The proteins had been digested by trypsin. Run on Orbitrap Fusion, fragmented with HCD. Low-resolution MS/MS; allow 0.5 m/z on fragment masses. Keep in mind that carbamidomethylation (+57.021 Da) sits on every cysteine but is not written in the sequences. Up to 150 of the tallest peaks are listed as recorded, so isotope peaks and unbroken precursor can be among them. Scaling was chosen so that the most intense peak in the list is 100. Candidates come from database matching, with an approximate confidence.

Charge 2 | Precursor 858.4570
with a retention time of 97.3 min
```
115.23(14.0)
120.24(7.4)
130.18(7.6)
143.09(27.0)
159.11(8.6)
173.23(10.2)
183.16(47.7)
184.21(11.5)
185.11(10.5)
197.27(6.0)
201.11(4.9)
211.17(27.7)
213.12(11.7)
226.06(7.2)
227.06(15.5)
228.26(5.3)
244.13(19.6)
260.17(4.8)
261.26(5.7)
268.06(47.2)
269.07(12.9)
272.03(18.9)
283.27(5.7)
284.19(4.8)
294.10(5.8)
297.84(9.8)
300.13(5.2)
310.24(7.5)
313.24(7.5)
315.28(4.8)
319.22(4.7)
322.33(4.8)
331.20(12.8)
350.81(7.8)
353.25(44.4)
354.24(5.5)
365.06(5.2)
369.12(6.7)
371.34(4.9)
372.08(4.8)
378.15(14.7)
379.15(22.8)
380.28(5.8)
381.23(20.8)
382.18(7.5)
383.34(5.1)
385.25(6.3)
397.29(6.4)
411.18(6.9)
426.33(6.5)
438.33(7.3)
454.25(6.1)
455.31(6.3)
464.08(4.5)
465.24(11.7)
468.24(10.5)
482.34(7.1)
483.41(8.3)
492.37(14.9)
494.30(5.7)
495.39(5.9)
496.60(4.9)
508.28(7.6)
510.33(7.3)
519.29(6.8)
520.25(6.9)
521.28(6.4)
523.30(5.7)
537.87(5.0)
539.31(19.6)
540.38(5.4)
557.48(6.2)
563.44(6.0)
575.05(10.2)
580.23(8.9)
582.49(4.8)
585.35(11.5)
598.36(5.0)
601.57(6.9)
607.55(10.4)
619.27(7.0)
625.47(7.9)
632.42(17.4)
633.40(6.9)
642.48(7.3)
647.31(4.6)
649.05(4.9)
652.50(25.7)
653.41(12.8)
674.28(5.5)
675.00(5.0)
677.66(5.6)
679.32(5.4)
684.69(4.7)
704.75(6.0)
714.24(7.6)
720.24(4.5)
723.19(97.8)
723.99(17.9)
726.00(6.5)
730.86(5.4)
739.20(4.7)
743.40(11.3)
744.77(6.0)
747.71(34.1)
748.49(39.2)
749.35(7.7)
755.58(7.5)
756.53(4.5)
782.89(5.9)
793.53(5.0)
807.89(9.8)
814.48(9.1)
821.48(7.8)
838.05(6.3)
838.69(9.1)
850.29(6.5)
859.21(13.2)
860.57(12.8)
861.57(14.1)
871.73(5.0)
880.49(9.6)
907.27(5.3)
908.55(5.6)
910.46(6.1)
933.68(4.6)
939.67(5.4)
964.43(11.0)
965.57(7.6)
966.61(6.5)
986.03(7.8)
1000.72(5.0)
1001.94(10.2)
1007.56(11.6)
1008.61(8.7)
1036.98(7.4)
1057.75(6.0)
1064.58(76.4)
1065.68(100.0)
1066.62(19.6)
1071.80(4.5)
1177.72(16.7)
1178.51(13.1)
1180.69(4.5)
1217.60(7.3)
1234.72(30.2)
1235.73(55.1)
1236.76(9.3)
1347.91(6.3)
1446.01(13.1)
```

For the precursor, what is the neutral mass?
1714.899 Da; that is (m/z − 1.00728) times 2.

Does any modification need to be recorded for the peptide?
Negative.

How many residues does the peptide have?
It contains 17 residues.

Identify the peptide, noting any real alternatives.
  AAEPLGIGFLDLGMSPK, probability 0.99

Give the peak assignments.
331.20 (y3 +SPK); 519.29 (y5 +GM); 632.42 (y6 +L); 860.57 (y8 +LD); 1007.56 (y9 +F); 1064.58 (y10 +G); 1177.72 (y11 +I); 1234.72 (y12 +G); 723.19 (y14²⁺ +PL); 143.09 (b2 +AA); 272.03 (b3 +E); 369.12 (b4 +P); 482.34 (b5 +L); 539.31 (b6 +G); 652.50 (b7 +I); 130.18 (y1-NH3); 313.24 (y3-H2O); 115.23 (a2); 454.25 (a5); 244.13 (a3 or y2); 120.24 (imm. F); 540.38 (b6+i); 633.40 (y6+i); 653.41 (b7+i); 1008.61 (y9+i)

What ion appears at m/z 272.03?
Identity of m/z 272.03: b3 - the first 3 residues (AAE), charge 1+.